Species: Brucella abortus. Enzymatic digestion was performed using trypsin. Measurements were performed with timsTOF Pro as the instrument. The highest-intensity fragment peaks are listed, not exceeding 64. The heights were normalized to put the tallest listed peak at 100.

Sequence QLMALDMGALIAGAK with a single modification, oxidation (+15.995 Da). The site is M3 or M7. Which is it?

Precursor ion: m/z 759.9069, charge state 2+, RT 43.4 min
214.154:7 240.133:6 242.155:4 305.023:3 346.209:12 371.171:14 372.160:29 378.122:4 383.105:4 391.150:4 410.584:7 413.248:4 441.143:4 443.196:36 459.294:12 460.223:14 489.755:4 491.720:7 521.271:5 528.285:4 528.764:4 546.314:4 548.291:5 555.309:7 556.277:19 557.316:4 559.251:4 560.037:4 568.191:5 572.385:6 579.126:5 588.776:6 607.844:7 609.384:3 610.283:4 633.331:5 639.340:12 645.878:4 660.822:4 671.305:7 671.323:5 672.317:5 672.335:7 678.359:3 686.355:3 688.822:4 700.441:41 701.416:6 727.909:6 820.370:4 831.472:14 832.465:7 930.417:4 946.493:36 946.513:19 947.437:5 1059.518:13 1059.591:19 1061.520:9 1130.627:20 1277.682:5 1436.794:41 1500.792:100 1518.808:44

What is seen for y10 at 946.493, y11 at 1059.591 and y12 at 1130.627 fits M3 and does not fit M7. M3 bears the modification, and the peptide is QLM[Oxidation]ALDMGALIAGAK.

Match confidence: 0.99
Peak assignments: y4 = 346.209 | y5 = 459.294 | y6 = 572.385 | y8 = 700.441 | y9 = 831.472 | y10 = 946.493 | y11 = 1059.591 | y12 = 1130.627 | y13 = 1277.682 | y13++ = 639.340 | b2 = 242.155 | b4 = 460.223 | b9 = 947.437 | b3-H2O = 371.171 | b3-NH3 = 372.160 | b4-NH3 = 443.196 | b5-NH3 = 556.277 | b6-NH3 = 671.305 | b9-NH3 = 930.417 | a2 = 214.154 | precursor-CH4SO++ = 727.909 | precursor = 1518.808